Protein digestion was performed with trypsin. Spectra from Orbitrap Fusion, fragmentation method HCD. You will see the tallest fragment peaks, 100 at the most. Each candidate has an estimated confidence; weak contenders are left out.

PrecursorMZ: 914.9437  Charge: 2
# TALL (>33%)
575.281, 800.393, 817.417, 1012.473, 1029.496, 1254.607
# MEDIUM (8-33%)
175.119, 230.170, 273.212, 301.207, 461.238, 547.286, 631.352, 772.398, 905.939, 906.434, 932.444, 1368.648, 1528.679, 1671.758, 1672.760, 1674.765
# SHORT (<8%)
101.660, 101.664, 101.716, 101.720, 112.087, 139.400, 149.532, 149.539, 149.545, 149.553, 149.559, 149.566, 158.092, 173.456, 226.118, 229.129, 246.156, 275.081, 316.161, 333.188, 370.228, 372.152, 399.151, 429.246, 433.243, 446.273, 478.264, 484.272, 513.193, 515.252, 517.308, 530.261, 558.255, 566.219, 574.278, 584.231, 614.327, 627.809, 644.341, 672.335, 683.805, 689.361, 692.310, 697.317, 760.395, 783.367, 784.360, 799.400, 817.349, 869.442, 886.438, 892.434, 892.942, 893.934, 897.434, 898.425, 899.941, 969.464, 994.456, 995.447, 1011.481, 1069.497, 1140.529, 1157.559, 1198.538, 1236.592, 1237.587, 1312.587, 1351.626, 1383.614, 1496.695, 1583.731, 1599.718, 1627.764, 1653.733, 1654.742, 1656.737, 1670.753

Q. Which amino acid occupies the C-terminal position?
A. The residue is arginine (R).

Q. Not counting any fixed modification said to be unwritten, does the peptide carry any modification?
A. Yes. What should be reported: a TMT 6/10/11-plex tag on the N-terminus, carbamidomethylation on C2 and deamidation on N7.

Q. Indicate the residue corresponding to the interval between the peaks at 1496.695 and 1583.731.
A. Taking the difference yields 87.036, in agreement with serine (S), residue mass 87.032.

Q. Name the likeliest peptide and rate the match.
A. (+229.16)-AC(+57.02)NPQPN(+0.98)GENAISAR
Assignment confidence: firm
Other candidates: n/a

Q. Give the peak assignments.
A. 112.087 [R-NH3 immonium], 158.092 [y1-NH3], 175.119 [y1], 226.118 [internal PQ], 229.129 [y2-NH3], 230.170 [cleaved tag], 246.156 [y2], 273.212 [a1], 275.081 [internal C(+57.02)N], 301.207 [b1], 316.161 [y3-NH3], 333.188 [y3], 372.152 [internal GENA], 399.151 [internal PN(+0.98)GE], 429.246 [y4-NH3], 433.243 [a2], 446.273 [y4], 461.238 [b2], 513.193 [internal PN(+0.98)GEN], 515.252 [y10 2+], 517.308 [y5], 547.286 [a3], 558.255 [b3-NH3], 575.281 [b3], 584.231 [internal PN(+0.98)GENA], 614.327 [y6-NH3], 627.809 [y12 2+], 631.352 [y6], 644.341 [a4], 672.335 [b4], 760.395 [y7], 772.398 [a5], 783.367 [b5-NH3], 799.400 [y8-H2O], 800.393 [b5], 817.417 [y8], 905.939 [p-H2O 2+], 906.434 [p-NH3 2+], 932.444 [y9], 994.456 [b7-H2O], 995.447 [b7-NH3], 1011.481 [y10-H2O], 1012.473 [b7], 1029.496 [y10], 1069.497 [b8], 1140.529 [y11-NH3], 1157.559 [y11], 1198.538 [b9], 1236.592 [y12-H2O], 1237.587 [y12-NH3], 1254.607 [y12], 1312.587 [b10], 1351.626 [y13-NH3], 1368.648 [y13], 1383.614 [b11], 1496.695 [b12], 1528.679 [y14], 1583.731 [b13]

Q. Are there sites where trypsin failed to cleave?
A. Count: 0.

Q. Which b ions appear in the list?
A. b1, b2, b3, b4, b5, b7, b8, b9, b10, b11, b12 and b13.

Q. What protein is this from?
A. Putative phospholipase B-like 2 (PLBD2, Q8NHP8), residues 494 to 508.

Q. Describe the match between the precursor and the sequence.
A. The computed m/z is 914.9441; the error is therefore -0.4 ppm.